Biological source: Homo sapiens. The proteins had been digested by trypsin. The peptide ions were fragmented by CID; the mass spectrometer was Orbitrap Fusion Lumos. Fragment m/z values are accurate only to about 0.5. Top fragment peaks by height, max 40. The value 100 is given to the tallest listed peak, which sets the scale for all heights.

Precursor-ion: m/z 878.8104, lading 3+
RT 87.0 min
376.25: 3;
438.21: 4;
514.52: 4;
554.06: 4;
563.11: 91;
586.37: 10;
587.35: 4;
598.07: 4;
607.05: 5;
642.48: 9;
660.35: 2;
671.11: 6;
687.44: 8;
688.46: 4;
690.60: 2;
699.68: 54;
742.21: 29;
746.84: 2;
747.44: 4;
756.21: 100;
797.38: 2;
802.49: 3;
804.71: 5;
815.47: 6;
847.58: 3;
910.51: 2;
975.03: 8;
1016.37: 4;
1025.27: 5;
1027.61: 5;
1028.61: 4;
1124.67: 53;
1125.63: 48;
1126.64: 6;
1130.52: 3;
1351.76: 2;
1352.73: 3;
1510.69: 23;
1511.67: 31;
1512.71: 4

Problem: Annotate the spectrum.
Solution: y1 376.25; y7²⁺ 514.52; y8²⁺ 563.11; y3 586.37; y3 13C 587.35; b10²⁺ 642.48; b4 660.35; b11²⁺ 671.11; y4 687.44; y4 13C 688.46; b12²⁺ 699.68; b13-H2O²⁺ 746.84; b13²⁺ 756.21; b5 797.38; y5 802.49; b6 910.51; b18²⁺ 1025.27; y7 1027.61; y7 13C 1028.61; y8 1124.67; y8 13C 1125.63; b20²⁺ 1130.52; y11 1351.76; b13 1510.69

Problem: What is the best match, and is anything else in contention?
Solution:
- [+229.1629]-DLSDHLSSQAGGLPPQDTPIK[+229.1629] (firm, 99%)

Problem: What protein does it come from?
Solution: TRAF3-interacting JNK-activating modulator (TRAF3IP3, Q9Y228), residues 137 to 157.

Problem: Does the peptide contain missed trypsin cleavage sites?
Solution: Count: 0.

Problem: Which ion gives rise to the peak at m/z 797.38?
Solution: m/z 797.38 is identified as b5, representing the first 5 residues (DLSDH), charge 1+.